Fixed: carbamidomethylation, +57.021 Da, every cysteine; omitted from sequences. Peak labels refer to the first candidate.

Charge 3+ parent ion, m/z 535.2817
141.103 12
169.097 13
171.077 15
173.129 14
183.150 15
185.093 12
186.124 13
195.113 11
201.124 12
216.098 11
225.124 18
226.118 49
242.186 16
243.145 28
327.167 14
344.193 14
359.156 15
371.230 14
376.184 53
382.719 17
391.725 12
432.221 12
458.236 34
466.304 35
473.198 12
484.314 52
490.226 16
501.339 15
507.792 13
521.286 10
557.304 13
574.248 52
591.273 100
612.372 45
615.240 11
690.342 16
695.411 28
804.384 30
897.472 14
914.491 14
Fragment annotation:
m/z 173.13: int(VT-CO)
m/z 201.12: int(VT)
m/z 216.10: int(TN)
m/z 225.12: b2-H2O
m/z 242.19: int(LK)
m/z 243.15: int(NK)
m/z 344.19: int(TNK)
m/z 359.16: y3-NH3
m/z 371.23: b3
m/z 376.18: y3
m/z 391.73: b7-H2O++
m/z 458.24: int(TNKN)
m/z 466.30: b4-H2O
m/z 473.20: y4-NH3
m/z 484.31: b4
m/z 490.23: y4
m/z 574.25: y5-NH3
m/z 591.27: y5
m/z 612.37: b5
m/z 690.34: y6
m/z 695.41: b6-H2O
m/z 804.38: y7
m/z 897.47: b8-NH3
m/z 914.49: b8
Likeliest peptide: [+42.0106]-SLKIQTSNVTNKND, probability 0.99
Chemical formula: C66H114N20O26; Monoisotopic mass: 1602.8213 Da; Precursor mass error: +1.2 ppm; Backbone bonds with an ion: 8 of 13; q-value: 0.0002; Protein: RNA-binding protein Raly (Raly, Q64012); Protein positions: 2-15; Protein's organism: Mus musculus; Neutral mass: 1602.823 Da

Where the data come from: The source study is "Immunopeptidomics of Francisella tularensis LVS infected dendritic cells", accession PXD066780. The study identifies MHC class II peptides from Francisella tularensis presented by mouse bone marrow-derived dendritic cells infected with the LVS strain or its dsbA deletion mutant, with lipopolysaccharide-stimulated uninfected cells as controls. It also compares the proteomes of in vitro cultured LVS and LVS dsbA mutant bacteria by label-free quantitation. There was no protease digestion in this experiment. Analysis was carried out on Q Exactive.